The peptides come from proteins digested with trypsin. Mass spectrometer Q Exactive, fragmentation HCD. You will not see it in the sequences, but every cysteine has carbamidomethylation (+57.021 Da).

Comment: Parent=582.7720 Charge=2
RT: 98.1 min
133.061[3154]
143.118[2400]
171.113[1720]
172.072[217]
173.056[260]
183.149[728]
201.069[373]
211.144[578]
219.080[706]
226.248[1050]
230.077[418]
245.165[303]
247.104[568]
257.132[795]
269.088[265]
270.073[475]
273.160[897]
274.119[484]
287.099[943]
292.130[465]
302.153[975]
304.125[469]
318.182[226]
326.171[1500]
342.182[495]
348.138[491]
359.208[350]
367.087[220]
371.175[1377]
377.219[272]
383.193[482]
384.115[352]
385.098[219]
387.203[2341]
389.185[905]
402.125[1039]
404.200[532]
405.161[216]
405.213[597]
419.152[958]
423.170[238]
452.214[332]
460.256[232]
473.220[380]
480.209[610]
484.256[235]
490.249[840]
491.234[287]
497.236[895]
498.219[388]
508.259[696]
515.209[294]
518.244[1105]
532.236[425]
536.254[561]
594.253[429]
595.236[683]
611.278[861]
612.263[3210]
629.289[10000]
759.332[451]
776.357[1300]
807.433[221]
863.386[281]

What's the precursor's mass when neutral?
1163.529 Da, from (m/z − 1.00728) × 2.

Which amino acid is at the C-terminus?
Asparagine, N.

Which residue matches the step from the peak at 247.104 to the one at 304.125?
gap=57.021; residue=glycine (G); residue mass=57.021

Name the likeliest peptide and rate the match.
GLMSFPLDGNN (confidence 99%)

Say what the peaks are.
y1: 133.061
y2: 247.104
y3: 304.125
y4: 419.152
y5: 532.236
y6: 629.289
y7: 776.357
y8: 863.386
b2: 171.113
b3: 302.153
b4: 389.185
b5: 536.254
y2-17: 230.077
y3-17: 287.099
y4-17: 402.125
y5-17: 515.209
y6-18: 611.278
y6-17: 612.263
y7-17: 759.332
b4-18: 371.175
b5-18: 518.244
a2: 143.118
a5: 508.259
int. GN: 172.072
int. DG: 173.056
int. PL-28: 183.149
int. MS-18: 201.069
int. PL: 211.144
int. MS: 219.080
int. PLD: 326.171
int. PLDG: 383.193
int. PLDGN: 497.236

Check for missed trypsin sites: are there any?
Zero missed sites.

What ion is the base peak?
The ion observed at m/z 629.289 is y6. It represents the last 6 residues (PLDGNN), charge 1+.

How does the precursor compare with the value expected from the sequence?
The calculated m/z comes out at 582.7713, for an error of +1.1 ppm.